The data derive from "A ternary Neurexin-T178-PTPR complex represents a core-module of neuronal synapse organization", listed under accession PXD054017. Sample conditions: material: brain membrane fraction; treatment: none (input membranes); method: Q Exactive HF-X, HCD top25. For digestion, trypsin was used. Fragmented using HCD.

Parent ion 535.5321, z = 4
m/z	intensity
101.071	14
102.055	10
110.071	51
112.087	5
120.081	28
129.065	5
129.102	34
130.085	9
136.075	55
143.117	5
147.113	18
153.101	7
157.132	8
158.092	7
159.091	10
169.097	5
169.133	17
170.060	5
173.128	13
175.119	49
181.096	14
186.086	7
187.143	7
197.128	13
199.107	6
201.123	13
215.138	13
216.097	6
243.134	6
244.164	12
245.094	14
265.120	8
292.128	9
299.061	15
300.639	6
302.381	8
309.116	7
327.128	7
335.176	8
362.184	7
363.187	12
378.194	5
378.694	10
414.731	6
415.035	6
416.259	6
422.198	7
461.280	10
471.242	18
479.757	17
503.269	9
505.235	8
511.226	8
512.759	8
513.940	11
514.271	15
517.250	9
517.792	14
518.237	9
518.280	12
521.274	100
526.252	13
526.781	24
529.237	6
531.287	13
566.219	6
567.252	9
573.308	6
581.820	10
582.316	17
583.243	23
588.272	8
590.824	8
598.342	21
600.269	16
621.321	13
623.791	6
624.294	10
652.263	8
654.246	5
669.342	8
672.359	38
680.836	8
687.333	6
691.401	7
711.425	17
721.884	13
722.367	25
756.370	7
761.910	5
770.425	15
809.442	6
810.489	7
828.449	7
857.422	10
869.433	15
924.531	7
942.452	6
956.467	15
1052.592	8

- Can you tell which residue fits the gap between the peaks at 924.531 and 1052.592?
  The match is glutamine (Q): gap 128.061, residue mass 128.059.

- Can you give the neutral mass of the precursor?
  The value is 2138.099 Da, the product of (m/z − 1.00728) and 4.

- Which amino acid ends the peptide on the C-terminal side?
  Arginine, R.

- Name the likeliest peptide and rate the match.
  QSQANAPVYQQNVLHTGKR
P(correct): 0.99

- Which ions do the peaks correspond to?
  101.071 (a_1) | 110.071 (imm H) | 112.087 (imm R-NH3) | 136.075 (imm Y) | 158.092 (y_1-NH3) | 175.119 (y_1) | 216.097 (b_2) | 327.128 (b_3-NH3) | 461.280 (y_4) | 511.226 (b_5-H2O) | 513.940 (y_13+++) | 514.271 (y_13+++ isotope) | 517.792 (y_9-H2O++) | 518.280 (y_9-NH3++) | 529.237 (b_5) | 581.820 (y_10-H2O++) | 582.316 (y_10-NH3++) | 583.243 (b_6-NH3) | 590.824 (y_10++) | 598.342 (y_5) | 600.269 (b_6) | 672.359 (y_11++) | 711.425 (y_6) | 721.884 (y_12++) | 761.910 (y_13-NH3++) | 770.425 (y_13++) | 810.489 (y_7) | 924.531 (y_8) | 1052.592 (y_9)

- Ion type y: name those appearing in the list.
  y1, y4, y5, y6, y7, y8, y9, y10, y11, y12 and y13.

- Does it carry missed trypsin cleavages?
  The enzyme failed to cut after K18, giving a count of 1.